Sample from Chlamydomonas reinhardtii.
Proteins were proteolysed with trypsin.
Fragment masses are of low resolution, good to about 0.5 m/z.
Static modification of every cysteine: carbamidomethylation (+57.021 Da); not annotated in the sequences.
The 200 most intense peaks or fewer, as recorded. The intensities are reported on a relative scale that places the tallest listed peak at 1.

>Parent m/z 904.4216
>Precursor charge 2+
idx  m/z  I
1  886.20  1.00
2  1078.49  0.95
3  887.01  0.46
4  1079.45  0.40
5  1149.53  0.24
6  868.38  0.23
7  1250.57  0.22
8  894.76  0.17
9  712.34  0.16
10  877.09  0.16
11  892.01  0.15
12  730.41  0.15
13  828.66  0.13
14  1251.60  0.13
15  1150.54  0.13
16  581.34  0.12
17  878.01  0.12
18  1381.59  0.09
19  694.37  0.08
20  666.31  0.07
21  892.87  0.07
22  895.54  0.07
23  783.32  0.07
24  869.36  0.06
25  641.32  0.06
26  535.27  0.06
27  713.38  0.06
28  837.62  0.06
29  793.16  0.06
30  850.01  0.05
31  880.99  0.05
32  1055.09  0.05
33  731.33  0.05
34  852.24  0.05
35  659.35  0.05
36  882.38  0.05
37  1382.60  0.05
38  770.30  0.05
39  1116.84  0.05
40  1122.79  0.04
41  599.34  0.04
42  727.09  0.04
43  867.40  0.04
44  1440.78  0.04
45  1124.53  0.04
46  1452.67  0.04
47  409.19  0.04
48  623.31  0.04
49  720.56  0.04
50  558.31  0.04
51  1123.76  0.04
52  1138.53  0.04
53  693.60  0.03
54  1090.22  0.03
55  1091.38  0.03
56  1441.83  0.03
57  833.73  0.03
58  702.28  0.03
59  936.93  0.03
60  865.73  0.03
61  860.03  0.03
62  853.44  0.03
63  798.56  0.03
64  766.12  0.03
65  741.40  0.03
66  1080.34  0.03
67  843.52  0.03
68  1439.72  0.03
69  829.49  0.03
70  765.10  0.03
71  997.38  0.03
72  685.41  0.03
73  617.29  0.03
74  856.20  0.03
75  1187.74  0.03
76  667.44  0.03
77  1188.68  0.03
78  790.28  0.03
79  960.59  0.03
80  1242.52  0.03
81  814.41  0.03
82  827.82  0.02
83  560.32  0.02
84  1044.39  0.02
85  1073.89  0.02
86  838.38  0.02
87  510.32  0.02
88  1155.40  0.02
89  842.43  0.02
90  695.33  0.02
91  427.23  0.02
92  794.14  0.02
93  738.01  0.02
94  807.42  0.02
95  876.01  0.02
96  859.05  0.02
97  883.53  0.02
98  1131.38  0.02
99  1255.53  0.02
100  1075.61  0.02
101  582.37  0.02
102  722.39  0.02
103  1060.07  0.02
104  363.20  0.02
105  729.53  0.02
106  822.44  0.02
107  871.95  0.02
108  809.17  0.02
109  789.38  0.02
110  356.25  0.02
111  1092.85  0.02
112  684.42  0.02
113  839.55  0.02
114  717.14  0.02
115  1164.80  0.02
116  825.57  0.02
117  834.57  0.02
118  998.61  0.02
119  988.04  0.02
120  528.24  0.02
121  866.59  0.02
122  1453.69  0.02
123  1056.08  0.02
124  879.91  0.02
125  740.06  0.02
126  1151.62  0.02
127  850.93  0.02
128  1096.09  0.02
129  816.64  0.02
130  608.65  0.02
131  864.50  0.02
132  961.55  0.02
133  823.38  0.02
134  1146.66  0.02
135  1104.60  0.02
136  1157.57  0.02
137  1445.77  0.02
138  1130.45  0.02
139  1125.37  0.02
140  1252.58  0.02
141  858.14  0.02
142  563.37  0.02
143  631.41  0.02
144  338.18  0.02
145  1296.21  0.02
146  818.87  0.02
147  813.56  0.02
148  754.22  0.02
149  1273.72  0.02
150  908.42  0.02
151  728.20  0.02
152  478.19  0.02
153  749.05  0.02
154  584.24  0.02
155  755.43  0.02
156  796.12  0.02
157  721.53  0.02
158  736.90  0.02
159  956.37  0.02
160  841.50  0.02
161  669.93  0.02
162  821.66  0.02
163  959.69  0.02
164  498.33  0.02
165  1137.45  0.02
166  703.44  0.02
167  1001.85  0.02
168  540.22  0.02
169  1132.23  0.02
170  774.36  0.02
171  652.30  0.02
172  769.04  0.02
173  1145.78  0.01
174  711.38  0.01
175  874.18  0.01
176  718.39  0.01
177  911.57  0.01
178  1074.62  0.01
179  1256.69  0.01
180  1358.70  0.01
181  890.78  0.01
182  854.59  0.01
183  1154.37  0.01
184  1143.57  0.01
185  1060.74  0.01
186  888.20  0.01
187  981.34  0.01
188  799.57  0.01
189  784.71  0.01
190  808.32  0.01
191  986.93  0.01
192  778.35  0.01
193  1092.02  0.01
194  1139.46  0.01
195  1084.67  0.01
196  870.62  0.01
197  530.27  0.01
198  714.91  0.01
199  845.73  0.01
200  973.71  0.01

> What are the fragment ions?
363.20,y3 +STR
535.27,y5 +GD
666.31,y6 +M
1078.49,y9 +PEW
1149.53,y10 +A
1250.57,y11 +T
1381.59,y12 +M
1452.67,y13 +A
427.23,b4
558.31,b5 +M
659.35,b6 +T
730.41,b7 +A
409.19,b4-H2O
641.32,b6-H2O
712.34,b7-H2O
1124.53,b10-H2O
1255.53,b11-H2O
667.44,y6+i
731.33,b7+i
1079.45,y9+i
1125.37,b10-H2O+i
1150.54,y10+i
1251.60,y11+i
1256.69,b11-H2O+i
1382.60,y12+i
1453.69,y13+i

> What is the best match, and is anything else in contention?
* ELLAMTAPEWMGDSTR: confident

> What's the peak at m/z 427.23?
The ion b4 gives the peak at m/z 427.23; it corresponds to the first 4 residues (ELLA), charge 1+.